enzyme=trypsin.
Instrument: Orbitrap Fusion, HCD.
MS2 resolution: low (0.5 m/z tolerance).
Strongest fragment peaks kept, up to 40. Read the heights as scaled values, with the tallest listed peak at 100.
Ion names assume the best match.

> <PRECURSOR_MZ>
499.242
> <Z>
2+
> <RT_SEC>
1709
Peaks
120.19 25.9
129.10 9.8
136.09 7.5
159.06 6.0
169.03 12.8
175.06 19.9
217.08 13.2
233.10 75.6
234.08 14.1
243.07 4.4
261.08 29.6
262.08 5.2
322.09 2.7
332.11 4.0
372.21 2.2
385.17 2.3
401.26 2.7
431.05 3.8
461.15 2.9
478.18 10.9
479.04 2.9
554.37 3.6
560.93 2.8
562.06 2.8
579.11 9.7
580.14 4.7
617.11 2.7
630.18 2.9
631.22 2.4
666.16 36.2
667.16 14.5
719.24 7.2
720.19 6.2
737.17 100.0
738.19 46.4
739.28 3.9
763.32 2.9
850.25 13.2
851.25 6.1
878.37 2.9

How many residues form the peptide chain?
The peptide is 9 residues long.

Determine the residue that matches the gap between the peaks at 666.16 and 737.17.
That is a gap of 71.01, so it matches alanine (A) (residue mass 71.04).

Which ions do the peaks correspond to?
175.06: y1, 233.10: a2, 243.07: b2-H2O, 261.08: b2, 332.11: b3, 401.26: b4-H2O, 461.15: y4-NH3, 478.18: y4, 479.04: y4+i, 579.11: y5, 580.14: y5+i, 666.16: y6, 667.16: y6+i, 719.24: y7-H2O, 737.17: y7, 738.19: y7+i, 850.25: y8, 851.25: y8+i

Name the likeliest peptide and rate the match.
FLASTGMDR 0.99

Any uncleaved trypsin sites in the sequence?
It has none.

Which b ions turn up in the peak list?
b2 and b3.

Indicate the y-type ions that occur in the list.
y1, y4, y5, y6, y7 and y8.

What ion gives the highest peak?
You are looking at y7 at m/z 737.17, which corresponds to the last 7 residues (ASTGMDR), charge 1+.